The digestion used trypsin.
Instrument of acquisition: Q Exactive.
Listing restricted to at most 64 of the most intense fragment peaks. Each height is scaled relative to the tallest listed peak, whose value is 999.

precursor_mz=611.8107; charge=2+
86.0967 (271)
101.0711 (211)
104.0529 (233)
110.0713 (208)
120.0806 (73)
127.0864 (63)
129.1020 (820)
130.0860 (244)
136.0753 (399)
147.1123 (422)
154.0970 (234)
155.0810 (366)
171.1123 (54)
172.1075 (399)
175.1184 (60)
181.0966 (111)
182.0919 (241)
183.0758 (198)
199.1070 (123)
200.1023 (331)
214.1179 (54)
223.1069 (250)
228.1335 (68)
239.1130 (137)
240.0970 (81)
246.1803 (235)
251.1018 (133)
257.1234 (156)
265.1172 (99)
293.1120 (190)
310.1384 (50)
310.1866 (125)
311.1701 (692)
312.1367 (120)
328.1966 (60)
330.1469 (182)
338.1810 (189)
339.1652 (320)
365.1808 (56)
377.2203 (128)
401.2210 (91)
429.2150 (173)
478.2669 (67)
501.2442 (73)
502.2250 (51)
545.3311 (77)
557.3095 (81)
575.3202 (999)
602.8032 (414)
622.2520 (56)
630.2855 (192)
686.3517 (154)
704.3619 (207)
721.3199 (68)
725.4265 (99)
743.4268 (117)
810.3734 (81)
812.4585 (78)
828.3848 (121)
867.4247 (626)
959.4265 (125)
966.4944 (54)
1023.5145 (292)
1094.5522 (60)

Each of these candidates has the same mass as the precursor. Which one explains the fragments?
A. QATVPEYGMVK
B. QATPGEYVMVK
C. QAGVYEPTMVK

Answer C: QAGVYEPTMVK. Matched ions (b and y): 6 for A, 6 for B and 12 for C.

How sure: firm, 99%
Annotated peaks:
  147.1123 y1
  246.1803 y2
  377.2203 y3
  478.2669 y4
  575.3202 y5
  704.3619 y6
  867.4247 y7
  966.4944 y8
  1023.5145 y9
  1094.5522 y10
  200.1023 b2
  257.1234 b3
  129.1020 y1-H2O
  130.0860 y1-NH3
  557.3095 y5-H2O
  686.3517 y6-H2O
  182.0919 b2-H2O
  183.0758 b2-NH3
  239.1130 b3-H2O
  240.0970 b3-NH3
  338.1810 b4-H2O
  339.1652 b4-NH3
  501.2442 b5-H2O
  502.2250 b5-NH3
  630.2855 b6-H2O
  828.3848 b8-H2O
  959.4265 b9-H2O
  101.0711 a1
  172.1075 a2
  602.8032 parent-H2O 2+
  171.1123 internal-PT-CO
  181.0966 internal-PT-H2O
  199.1070 internal-PT
  228.1335 internal-AGV
  265.1172 internal-YE-CO
  293.1120 internal-YE
  312.1367 internal-PTM-H2O
  330.1469 internal-PTM
  429.2150 internal-PTMV
  104.0529 imm M
  136.0753 imm Y